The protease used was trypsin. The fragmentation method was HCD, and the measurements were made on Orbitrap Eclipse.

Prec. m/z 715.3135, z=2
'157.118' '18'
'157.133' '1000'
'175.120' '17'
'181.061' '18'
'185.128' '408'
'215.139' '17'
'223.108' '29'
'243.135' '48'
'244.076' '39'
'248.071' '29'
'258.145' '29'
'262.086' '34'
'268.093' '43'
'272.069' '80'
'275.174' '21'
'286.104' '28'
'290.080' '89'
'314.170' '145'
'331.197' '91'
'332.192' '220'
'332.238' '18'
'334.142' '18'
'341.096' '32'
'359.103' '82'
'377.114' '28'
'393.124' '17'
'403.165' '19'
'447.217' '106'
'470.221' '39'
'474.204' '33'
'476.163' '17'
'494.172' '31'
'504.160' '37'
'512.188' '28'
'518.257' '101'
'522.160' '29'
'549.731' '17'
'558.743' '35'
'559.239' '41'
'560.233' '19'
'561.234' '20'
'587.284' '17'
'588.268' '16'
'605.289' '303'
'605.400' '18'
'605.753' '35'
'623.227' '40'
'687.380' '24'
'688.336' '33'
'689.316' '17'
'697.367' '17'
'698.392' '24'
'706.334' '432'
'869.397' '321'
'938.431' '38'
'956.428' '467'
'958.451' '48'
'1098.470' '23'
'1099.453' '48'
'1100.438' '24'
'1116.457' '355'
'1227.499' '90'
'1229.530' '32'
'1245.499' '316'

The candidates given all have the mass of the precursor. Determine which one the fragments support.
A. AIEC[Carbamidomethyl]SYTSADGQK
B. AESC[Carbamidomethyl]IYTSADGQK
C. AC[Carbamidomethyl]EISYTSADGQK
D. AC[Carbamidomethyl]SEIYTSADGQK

A
Looking at matched b and y ions, we get 14 for A, 9 for B, 10 for C and 8 for D.

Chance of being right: 0.99
Peak labels:
ion	m/z
y2	275.174
y3	332.192
y4	447.217
y5	518.257
y6	605.289
y7	706.334
y8	869.397
y9	956.428
y10	1116.457
y11	1245.499
b2	185.128
b3	314.170
b4	474.204
b5	561.234
y2-17	258.145
y6-18	587.284
y6-17	588.268
y7-17	689.316
y10-18^2+	549.731
y11-18	1227.499
a2	157.133
int. IE-28	215.139
int. IE	243.135
int. C[Carbamidomethyl]S	248.071
int. EC[Carbamidomethyl]-28	262.086
int. EC[Carbamidomethyl]-18	272.069
int. EC[Carbamidomethyl]	290.080
int. EC[Carbamidomethyl]S-18	359.103
int. EC[Carbamidomethyl]S	377.114
int. IEC[Carbamidomethyl]	403.165